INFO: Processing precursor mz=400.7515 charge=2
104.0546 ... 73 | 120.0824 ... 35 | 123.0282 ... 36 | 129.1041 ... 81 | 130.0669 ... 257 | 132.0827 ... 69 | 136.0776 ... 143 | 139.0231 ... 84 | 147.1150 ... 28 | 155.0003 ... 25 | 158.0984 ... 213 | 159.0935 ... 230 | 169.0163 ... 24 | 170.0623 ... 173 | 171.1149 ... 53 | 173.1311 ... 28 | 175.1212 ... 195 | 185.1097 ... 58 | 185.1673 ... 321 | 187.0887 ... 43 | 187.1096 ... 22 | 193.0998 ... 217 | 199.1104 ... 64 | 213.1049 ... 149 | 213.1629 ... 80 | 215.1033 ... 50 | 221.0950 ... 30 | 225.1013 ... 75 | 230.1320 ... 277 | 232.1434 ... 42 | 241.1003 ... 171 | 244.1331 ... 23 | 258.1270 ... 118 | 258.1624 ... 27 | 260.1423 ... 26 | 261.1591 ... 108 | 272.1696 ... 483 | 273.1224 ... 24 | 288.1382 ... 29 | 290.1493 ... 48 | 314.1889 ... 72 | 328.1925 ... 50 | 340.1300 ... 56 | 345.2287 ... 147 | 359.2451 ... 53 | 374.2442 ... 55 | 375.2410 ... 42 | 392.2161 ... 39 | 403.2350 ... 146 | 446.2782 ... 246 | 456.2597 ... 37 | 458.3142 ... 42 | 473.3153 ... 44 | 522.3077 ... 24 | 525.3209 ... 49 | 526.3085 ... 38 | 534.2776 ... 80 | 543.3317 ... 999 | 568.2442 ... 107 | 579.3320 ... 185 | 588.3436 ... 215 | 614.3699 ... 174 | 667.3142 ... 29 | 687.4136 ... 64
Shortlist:
1. LVDVLNK [0.90]
Modified residues: none
Monoisotopic mass: 799.4804 Da
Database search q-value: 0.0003
Order not fixed by the main ion series: none
Peaks accounted for:
129.10: y1-H2O
147.12: y1
185.17: a2
213.16: b2
244.13: y2-NH3
261.16: y2
328.19: b3
374.24: y3
473.32: y4
588.34: y5
687.41: y6
Likely co-fragmented peptide: SHDIDVMIDR/3 at m/z 400.87, with y1 175.12, b2 225.10, y2 290.15, b3 340.13, y3 403.24, y4 534.28, b5 568.24, b6 667.31

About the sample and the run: Recorded for this sample: material: bacterial cells; medium: meat simulation medium; time: exponential growth phase. The digesting enzyme was trypsin. Fragmentation: HCD; instrument: Q Exactive HF-X.